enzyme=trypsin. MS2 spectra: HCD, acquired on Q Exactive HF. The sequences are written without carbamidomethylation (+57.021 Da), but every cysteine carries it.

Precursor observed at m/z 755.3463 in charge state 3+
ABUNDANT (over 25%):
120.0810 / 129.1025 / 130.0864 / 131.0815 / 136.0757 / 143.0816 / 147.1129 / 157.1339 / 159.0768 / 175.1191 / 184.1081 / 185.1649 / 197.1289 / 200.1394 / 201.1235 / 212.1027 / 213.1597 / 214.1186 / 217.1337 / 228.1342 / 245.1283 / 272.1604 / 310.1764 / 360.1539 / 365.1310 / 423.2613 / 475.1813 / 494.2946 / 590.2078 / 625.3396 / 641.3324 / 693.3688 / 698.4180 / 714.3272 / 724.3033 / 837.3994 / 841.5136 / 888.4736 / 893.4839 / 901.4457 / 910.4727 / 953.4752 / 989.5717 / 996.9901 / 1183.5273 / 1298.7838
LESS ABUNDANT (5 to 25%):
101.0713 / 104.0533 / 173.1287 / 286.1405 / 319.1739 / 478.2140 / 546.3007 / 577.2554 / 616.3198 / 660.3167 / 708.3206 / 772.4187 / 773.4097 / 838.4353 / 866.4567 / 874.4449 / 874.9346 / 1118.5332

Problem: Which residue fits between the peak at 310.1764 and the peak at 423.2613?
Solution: The gap amounts to 113.0849; the matching residue is leucine or isoleucine (L/I) at residue mass 113.0841.

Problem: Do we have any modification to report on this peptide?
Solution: Yes. Mods: oxidation on M3.

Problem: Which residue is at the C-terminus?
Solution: K, that is, lysine.

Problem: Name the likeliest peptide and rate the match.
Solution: VLM[+15.9949]CGFLPFDDDNVMALYK
Estimated probability: 0.90
Alternatives: none close

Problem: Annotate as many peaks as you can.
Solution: 310.1764 [y2], 120.0810 [immonium F], 360.1539 [int. PFD], 147.1129 [y1], 136.0757 [immonium Y], 129.1025 [y1-18], 185.1649 [a2], 213.1597 [b2], 953.4752 [y8], 494.2946 [y4], 130.0864 [y1-17], 625.3396 [y5], 423.2613 [y3], 837.3994 [b7], 1183.5273 [y10], 714.3272 [y12^2+], 475.1813 [int. PFDD], 590.2078 [int. PFDDD], 104.0533 [immonium M], 660.3167 [b6-64], 577.2554 [b5], 478.2140 [int. CGFL]

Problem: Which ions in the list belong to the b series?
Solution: b2, b5 and b7.

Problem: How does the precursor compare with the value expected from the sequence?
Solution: From the calculated m/z, 755.3527, an error of -8.5 ppm follows.

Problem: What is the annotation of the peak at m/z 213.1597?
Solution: m/z 213.1597 is labelled b2, which refers to the first 2 residues (VL), charge 1+.

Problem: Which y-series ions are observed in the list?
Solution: y1, y2, y3, y4, y5, y8, y10 and y12.